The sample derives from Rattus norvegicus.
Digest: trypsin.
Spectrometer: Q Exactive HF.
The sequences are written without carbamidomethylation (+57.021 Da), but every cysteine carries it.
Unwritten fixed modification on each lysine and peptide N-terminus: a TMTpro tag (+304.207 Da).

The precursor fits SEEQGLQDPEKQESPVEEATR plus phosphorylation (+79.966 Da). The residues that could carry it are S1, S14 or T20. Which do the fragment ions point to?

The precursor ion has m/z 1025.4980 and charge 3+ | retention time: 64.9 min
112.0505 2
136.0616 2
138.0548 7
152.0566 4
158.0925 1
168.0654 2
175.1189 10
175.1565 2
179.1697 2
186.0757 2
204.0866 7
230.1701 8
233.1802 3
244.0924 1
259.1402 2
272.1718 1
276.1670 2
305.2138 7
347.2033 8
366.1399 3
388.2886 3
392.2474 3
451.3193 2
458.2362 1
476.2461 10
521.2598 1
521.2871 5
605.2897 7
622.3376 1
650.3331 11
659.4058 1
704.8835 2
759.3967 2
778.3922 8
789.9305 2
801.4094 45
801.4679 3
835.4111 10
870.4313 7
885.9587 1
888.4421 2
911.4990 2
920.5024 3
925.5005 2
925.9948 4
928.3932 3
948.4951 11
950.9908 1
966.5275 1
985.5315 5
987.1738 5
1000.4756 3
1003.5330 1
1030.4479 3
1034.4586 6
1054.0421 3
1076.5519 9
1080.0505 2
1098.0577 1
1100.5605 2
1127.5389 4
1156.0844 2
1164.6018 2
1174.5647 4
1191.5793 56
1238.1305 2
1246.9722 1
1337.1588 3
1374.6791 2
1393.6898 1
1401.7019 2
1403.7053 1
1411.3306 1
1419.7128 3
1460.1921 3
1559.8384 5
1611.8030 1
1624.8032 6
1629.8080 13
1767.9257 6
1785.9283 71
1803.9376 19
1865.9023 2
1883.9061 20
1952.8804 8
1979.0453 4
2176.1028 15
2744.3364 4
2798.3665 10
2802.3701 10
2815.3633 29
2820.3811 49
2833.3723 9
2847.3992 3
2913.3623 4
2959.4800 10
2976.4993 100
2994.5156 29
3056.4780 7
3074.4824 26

The modified site is S14, giving SEEQGLQDPEKQES(ph)PVEEATR. When tested against y3 at 347.2033, y4 at 476.2461 and y7 at 801.4094, the placement at S14 holds and the placement at T20 does not. S14 fits b6 at 948.4951, b8 at 1191.5793 and y13 at 1883.9061; the alternative, S1, fails to.

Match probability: 0.99
Annotation:
y1: 175.1189
y2: 276.1670
y3: 347.2033
y4: 476.2461
y5: 605.2897
y7: 801.4094
y13: 1883.9061
b1: 392.2474
b2: 521.2871
b3: 650.3331
b4: 778.3922
b5: 835.4111
b6: 948.4951
b7: 1076.5519
b8: 1191.5793
b11^2: 925.5005
b13^2: 1054.0421
y1-NH3: 158.0925
y2-NH3: 259.1402
y4-H2O: 458.2362
y8-H3PO4: 870.4313
y10-H3PO4: 1127.5389
y11-H3PO4: 1559.8384
y13-H3PO4: 1785.9283
y13-H2O: 1865.9023
b8-NH3: 1174.5647
b14-H3PO4: 2176.1028
b20-H3PO4: 2802.3701
b20-H3PO4^2: 1401.7019
a3: 622.3376
a6: 920.5024
prec: 3074.4824
int QD: 244.0924
int PEK: 659.4058
tag ion: 305.2138